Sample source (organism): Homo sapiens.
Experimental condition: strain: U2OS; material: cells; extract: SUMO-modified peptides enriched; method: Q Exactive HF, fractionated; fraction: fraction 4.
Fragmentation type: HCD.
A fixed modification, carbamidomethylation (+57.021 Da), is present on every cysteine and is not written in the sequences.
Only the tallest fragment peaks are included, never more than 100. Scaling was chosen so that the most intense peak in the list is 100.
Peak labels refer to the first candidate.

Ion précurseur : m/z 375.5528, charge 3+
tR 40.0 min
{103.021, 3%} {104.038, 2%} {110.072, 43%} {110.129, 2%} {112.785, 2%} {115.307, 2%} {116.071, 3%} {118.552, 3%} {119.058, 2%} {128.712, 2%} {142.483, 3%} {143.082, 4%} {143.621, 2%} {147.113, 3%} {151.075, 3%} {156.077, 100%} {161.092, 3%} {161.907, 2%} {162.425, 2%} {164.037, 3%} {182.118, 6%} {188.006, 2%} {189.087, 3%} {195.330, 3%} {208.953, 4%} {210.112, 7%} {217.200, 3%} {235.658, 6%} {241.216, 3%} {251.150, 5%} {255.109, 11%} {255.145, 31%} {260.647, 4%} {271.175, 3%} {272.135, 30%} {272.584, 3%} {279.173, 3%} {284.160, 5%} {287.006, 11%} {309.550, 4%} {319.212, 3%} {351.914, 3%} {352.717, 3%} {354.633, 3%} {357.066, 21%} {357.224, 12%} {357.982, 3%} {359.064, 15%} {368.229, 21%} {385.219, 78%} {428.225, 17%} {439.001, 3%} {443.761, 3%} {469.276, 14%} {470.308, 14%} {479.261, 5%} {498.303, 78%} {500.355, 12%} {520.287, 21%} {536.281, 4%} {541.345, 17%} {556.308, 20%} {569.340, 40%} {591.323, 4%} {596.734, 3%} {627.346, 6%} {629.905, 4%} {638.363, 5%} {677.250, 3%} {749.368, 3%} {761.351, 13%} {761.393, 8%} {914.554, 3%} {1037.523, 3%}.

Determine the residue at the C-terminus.
H, that is, histidine.

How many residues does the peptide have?
Peptide length = 10 residues.

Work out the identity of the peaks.
y(1) 156.077, b(4) 498.303, b(3) 385.219, H immonium 110.072, b(5) 569.340, y(2) 255.145, b(2) 272.135, y(3) 368.229, y(5) 556.308, a(5) 541.345, a(4) 470.308, y(4) 469.276, a(3) 357.224, b(2)-NH3 255.109, y(6) 627.346, b(6)-H2O 638.363, int ST 189.087, int ST-CO 161.092

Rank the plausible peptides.
DRLLASTLVH, probability 0.99

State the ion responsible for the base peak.
The peak at m/z 156.077 is assigned to y(1), which represents the last residue (H), charge 1+.